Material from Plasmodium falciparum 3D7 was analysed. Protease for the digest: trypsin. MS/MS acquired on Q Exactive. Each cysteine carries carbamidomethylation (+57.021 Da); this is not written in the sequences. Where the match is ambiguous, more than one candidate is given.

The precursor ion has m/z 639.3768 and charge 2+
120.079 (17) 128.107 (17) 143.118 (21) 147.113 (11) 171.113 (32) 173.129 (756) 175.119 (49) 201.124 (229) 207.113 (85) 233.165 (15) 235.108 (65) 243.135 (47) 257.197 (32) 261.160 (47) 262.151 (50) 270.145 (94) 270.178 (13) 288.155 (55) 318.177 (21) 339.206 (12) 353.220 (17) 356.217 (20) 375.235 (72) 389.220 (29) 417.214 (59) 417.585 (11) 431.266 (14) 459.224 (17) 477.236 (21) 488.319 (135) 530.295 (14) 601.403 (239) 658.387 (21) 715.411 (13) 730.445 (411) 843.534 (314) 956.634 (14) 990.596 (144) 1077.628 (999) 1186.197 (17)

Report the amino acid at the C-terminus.
Arginine (R).

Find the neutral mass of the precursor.
Using (m/z − 1.00728) × 2, the mass is 1276.739 Da.

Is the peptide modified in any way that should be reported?
No, nothing to report.

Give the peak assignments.
- 175.119: y_1 +R
- 262.151: y_2 +S
- 375.235: y_3 +L
- 488.319: y_4 +L
- 601.403: y_5 +I
- 730.445: y_6 +E
- 843.534: y_7 +I
- 990.596: y_8 +F
- 1077.628: y_9 +S
- 201.124: b_2 +TV
- 288.155: b_3 +S
- 270.145: b_3-H2O
- 417.214: b_4-H2O
- 530.295: b_5-H2O
- 173.129: a_2
- 207.113: SF-CO internal
- 233.165: FI-CO internal
- 235.108: SF internal
- 243.135: IE internal
- 261.160: FI internal
- 356.217: IEI internal
- 477.236: SFIE internal
- 120.079: F immonium

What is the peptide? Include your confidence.
  TVSFIEILLSR [0.99]

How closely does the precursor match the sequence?
The error is 0.0 ppm relative to the theoretical m/z of 639.3768.

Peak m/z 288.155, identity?
m/z 288.155 = b_3; the first 3 residues (TVS), charge 1+.

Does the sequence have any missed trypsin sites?
None.

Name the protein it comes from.
DNA/RNA-binding protein ALBA1 (ALBA1, Q8IAX8), residues 96 to 106.